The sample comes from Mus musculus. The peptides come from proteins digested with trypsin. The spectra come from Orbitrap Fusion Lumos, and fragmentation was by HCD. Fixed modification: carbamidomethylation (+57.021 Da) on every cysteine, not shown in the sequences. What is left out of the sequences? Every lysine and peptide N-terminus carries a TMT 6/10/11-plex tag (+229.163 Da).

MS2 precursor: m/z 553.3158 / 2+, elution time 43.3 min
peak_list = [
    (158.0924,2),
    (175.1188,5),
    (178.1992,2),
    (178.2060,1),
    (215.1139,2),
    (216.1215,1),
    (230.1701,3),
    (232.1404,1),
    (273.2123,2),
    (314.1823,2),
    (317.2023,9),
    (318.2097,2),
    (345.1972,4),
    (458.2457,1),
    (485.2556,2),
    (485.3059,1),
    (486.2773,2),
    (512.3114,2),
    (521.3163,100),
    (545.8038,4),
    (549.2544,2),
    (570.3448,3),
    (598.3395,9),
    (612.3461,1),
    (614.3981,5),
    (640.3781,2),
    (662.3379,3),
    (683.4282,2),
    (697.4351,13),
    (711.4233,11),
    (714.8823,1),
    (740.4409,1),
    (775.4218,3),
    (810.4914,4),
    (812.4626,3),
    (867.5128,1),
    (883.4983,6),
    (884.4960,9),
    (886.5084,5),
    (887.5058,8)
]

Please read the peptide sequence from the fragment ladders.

Precursor m/z 553.3158, charge 2+, neutral mass 1104.617 Da.

The y series is read from the C-terminus and starts from water plus a proton (19.018):
y1 175.1188: +156.1010 = R
y2 232.1404: +57.0216 = G
y ion 614.3981: +382.2577 = an open gap
Interval from the last y ion to the full peptide (MH+): 491.23 = a gap that could be D + M(+15.99), or M + M, after taking off the terminal +229.16

From a start of one proton (1.007), the b ions read from the N-terminal end:
b1 345.1972: +344.1899 = D with the terminal +229.16
b3 549.2544: +204.0572 = a gap that could be G + M(+15.99)
b4 662.3379: +113.0835 = L/I
b5 775.4218: +113.0839 = L/I
What remains between the final b ion and the whole peptide (MH+, less water)? 312.19 = maybe R + R

From b 345.1972, y 614.3981 and the neutral mass: 147.04 = M(+15.99)
From b 549.2544, y 614.3981 and the neutral mass: 57.02 = G
From b 775.4218, y 232.1404 and the neutral mass: 99.07 = V

The matching peptide is DM(+15.99)GLLVGR; 1104.616 Da is its calculated mass. These steps cannot tell L from I.

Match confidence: secure, 99%
Ion assignments: 158.0924 is y1-NH3, 175.1188 is y1, 215.1139 is y2-NH3, 230.1701 is tag ion, 232.1404 is y2, 314.1823 is y3-NH3, 317.2023 is a1, 345.1972 is b1, 485.2556 is b3-CH4SO, 521.3163 is parent-CH4SO²⁺, 549.2544 is b3, 598.3395 is b4-CH4SO, 614.3981 is y6, 662.3379 is b4, 697.4351 is y7-CH4SO, 711.4233 is b5-CH4SO, 775.4218 is b5, 810.4914 is b6-CH4SO, 867.5128 is b7-CH4SO